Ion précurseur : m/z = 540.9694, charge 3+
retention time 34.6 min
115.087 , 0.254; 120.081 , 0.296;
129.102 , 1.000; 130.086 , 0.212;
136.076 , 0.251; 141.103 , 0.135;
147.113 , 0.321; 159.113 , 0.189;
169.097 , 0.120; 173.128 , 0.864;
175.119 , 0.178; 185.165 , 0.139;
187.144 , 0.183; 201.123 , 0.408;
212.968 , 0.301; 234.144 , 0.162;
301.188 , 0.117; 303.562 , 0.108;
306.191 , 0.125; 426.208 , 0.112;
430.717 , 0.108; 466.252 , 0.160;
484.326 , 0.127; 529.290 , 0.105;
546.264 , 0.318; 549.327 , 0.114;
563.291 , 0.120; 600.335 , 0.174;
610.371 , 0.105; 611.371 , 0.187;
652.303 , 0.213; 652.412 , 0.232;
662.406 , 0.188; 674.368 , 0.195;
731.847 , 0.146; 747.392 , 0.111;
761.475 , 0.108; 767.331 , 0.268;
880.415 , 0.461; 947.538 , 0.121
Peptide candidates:
1) REPYKGEVITLTSK: secure
Calculated monoisotopic mass: 1619.8883 Da | Mass error: -1.2 ppm | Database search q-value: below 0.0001 | Protein: Dihydropyrimidinase (DPYS, E1BFN6) | Organism: Bos taurus
Peak annotations: {"129.102": "y1-H2O+", "130.086": "y1-NH3+", "136.076": "immonium Y", "147.113": "y1+", "234.144": "y2+", "430.717": "b7++", "546.264": "b4+", "549.327": "y5+", "662.406": "y6+", "761.475": "y7+", "947.538": "y9+"}

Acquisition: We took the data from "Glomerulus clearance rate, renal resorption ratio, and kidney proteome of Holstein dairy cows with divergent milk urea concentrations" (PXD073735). The sample was sourced from Bos taurus. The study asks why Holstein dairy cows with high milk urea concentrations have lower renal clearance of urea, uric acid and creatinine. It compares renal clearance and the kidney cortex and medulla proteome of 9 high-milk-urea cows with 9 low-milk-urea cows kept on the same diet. Recorded for this sample: strain: German Holstein; material: kidney cortex and medulla; medium: total mixed ration, 15% crude protein. The proteins had been digested by trypsin. MS/MS acquired on Q Exactive HF.